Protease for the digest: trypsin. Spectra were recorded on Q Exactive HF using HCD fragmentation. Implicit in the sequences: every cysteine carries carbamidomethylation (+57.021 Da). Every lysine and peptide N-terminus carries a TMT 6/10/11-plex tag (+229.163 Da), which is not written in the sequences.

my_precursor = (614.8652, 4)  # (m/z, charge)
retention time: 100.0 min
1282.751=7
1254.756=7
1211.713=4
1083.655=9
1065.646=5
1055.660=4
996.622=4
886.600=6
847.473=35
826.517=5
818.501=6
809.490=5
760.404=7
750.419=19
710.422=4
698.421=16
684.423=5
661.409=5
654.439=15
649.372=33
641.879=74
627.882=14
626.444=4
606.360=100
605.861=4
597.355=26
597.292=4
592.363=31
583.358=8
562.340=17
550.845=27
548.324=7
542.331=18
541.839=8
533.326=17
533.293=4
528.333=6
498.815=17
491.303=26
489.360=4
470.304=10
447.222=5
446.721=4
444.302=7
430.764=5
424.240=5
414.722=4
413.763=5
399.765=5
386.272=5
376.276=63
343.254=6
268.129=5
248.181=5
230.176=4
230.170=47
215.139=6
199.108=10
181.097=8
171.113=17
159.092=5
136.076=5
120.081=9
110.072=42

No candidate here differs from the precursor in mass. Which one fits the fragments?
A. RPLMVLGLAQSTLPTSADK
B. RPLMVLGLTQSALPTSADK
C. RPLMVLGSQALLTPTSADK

C
Matches among the b and y ions: 14 for A, 13 for B and 20 for C.

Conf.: 99%
Fragment ions: b(9)^2+ (606.360), b(10)^2+ (641.879), y(1) (376.276), whole tag (230.170), y(6) (847.473), y(4) (649.372), y(2) (491.303), b(9)-H2O^2+ (597.355), y(5) (750.419), b(8)^2+ (542.331), b(7)^2+ (498.815), b(8)-H2O^2+ (533.326), y(3) (562.340), int. LG (171.113), b(11)^2+ (698.421), b(6)^2+ (470.304), int. TP (199.108), b(8) (1083.655), int. TP-H2O (181.097), b(10) (1282.751), a(10) (1254.756), int. LT (215.139), y(6)^2+ (424.240), b(5)^2+ (413.763), b(5)-NH3 (809.490), b(5) (826.517), b(8)-H2O (1065.646), b(1) (386.272), b(4)-NH3 (710.422), b(9) (1211.713), b(7) (996.622), a(8) (1055.660)